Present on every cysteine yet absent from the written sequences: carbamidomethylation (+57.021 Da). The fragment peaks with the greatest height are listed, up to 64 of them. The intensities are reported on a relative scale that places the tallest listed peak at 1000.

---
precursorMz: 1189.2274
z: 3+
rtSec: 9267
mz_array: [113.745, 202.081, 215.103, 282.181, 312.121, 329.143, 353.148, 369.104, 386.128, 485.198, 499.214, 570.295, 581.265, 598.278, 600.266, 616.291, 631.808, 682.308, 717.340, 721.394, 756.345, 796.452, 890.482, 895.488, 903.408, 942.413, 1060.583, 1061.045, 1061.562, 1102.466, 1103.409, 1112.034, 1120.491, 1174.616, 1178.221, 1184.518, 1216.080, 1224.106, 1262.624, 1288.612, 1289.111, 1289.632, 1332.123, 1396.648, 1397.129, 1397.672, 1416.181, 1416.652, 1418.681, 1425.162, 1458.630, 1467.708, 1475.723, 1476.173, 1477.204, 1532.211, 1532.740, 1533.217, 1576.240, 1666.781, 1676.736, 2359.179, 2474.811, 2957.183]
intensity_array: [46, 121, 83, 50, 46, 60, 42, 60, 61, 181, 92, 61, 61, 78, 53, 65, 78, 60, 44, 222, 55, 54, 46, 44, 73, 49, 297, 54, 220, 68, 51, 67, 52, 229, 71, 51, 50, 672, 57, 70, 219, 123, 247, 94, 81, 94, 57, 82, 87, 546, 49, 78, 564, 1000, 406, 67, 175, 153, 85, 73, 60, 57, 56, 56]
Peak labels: [(721.394, "y6"), (1060.583, "y9 +PLE"), (1174.616, "y10 +N"), (1224.106, "y21 2+"), (1288.612, "y22 2+ +E"), (1332.123, "y23 2+ +S"), (1396.648, "y24 2+ +E"), (1425.162, "y25 2+ +G"), (1532.211, "y27 2+ +LT"), (215.103, "b2 +VD"), (329.143, "b3 +N"), (616.291, "b6 +SSL"), (717.340, "b7 +T"), (903.408, "b9 +GE"), (1416.181, "y25-H2O 2+"), (1416.652, "y25-NH3 2+"), (312.121, "b3-NH3"), (485.198, "b5-H2O"), (598.278, "b6-H2O"), (756.345, "b8-H2O"), (1102.466, "b11-NH3"), (942.413, "b18-NH3 2+"), (202.081, "NS internal"), (570.295, "PQTRS internal")]
Matches:
  VDNSSLTGESEPQTRSPDFTNENPLETRNIAF [0.90]
Elemental formula: C150H233N43O58
Monoisotopic mass: 3564.6605 Da
Mass error: -0.0 ppm
Protein: Sodium/potassium-transporting ATPase subunit alpha-1 (ATP1A1, P05023)
Protein's organism: Homo sapiens

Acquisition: The specimen is from Homo sapiens. Experimental condition: method: Q Exactive, LC-MS/MS. The technique used to fragment the peptides was HCD.